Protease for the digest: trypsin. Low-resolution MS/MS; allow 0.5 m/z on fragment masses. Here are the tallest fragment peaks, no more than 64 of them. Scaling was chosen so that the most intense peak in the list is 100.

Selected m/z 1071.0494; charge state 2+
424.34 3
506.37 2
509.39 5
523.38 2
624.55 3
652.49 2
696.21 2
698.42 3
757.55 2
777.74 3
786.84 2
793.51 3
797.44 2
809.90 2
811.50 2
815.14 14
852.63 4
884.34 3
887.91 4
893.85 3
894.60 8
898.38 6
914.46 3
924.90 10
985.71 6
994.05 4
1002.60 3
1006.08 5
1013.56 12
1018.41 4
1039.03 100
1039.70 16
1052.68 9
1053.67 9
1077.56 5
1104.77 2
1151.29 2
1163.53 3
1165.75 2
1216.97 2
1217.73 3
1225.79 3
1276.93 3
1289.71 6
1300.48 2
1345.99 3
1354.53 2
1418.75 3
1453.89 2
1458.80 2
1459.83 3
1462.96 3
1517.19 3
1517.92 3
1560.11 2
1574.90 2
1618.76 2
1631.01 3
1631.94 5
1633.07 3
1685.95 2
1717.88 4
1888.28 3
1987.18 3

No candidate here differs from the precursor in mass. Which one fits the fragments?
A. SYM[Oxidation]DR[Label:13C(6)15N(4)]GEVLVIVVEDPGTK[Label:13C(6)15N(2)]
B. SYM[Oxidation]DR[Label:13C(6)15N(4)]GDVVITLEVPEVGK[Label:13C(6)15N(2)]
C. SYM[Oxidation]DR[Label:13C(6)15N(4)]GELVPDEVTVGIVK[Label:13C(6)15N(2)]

Option: C; peptide: SYM[Oxidation]DR[Label:13C(6)15N(4)]GELVPDEVTVGIVK[Label:13C(6)15N(2)].

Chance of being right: 0.99
Fragment assignments:
424.34 y4
523.38 y5
624.55 y6
815.14 y15^2
852.63 y8
994.05 b18^2
1077.56 b9
1276.93 y12
1289.71 b11
1418.75 b12
1462.96 y14
1618.76 b14
1717.88 b15
1987.18 b18